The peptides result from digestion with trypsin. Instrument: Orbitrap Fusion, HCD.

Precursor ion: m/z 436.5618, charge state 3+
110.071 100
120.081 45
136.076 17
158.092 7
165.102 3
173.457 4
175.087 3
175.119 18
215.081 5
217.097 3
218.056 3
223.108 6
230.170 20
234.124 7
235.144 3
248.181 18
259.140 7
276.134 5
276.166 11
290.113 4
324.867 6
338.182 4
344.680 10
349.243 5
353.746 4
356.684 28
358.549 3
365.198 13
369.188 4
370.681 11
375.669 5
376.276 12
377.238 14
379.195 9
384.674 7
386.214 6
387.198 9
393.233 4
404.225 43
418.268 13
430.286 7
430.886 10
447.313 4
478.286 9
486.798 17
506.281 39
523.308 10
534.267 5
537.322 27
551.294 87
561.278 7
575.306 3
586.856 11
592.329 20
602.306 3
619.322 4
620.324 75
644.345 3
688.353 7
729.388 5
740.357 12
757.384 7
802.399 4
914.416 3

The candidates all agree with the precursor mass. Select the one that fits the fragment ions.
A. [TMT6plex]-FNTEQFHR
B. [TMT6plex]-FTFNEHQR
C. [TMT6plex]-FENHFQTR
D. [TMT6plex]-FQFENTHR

C = [TMT6plex]-FENHFQTR.

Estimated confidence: 0.99
Identified fragments:
175.12 → y1
276.17 → y2
404.23 → y3
551.29 → y4
688.35 → y5
344.68 → y5++
802.40 → y6
377.24 → b1
506.28 → b2
620.32 → b3
757.38 → b4
379.20 → b4++
158.09 → y1-NH3
259.14 → y2-NH3
386.21 → y3-H2O
387.20 → y3-NH3
534.27 → y4-NH3
914.42 → y7-NH3
740.36 → b4-NH3
370.68 → b4-NH3++
349.24 → a1
478.29 → a2
592.33 → a3
729.39 → a4
430.89 → p-NH3+++
276.13 → internal FQ
110.07 → imm(H)
120.08 → imm(F)
230.17 → intact tag